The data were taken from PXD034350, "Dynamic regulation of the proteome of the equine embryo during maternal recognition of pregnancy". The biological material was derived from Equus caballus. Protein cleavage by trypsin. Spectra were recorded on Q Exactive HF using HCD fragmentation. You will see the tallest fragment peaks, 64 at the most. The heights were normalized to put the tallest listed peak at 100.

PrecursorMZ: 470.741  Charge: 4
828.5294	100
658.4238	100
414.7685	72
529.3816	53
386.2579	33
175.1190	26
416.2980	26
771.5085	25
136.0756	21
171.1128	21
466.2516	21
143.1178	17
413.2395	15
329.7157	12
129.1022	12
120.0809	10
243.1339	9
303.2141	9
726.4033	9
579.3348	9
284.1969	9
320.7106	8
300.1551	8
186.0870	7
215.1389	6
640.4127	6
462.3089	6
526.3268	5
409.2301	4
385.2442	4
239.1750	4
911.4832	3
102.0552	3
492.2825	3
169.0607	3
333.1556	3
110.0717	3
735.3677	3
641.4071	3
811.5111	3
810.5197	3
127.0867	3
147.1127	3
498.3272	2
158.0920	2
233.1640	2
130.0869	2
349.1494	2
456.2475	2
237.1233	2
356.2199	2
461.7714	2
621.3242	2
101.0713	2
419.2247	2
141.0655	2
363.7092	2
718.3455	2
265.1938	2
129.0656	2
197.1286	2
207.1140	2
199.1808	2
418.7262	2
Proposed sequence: KVTYENAYGQFIGPHR - 0.99
Modifications: none
Molecular formula: C86H126N24O24
Bonds covered: 9 of 15
Residues whose order the peaks leave open: K1-Y4, A7-Y8, G9-Q10, P14-H15
Peaks accounted for: 175.12: y1 +R | 409.23: y3 +PH | 466.25: y4 +G | 579.33: y5 +I | 726.40: y6 +F | 363.71: y6²⁺ | 911.48: y8 +GQ | 456.25: y8²⁺ | 492.28: b4 | 621.32: b5 +E | 735.37: b6 +N | 158.09: y1-NH3 | 419.22: y7-NH3²⁺ | 718.35: b6-NH3 | 101.07: imm(Q) | 102.06: imm(E) | 110.07: imm(H) | 120.08: imm(F) | 136.08: imm(Y)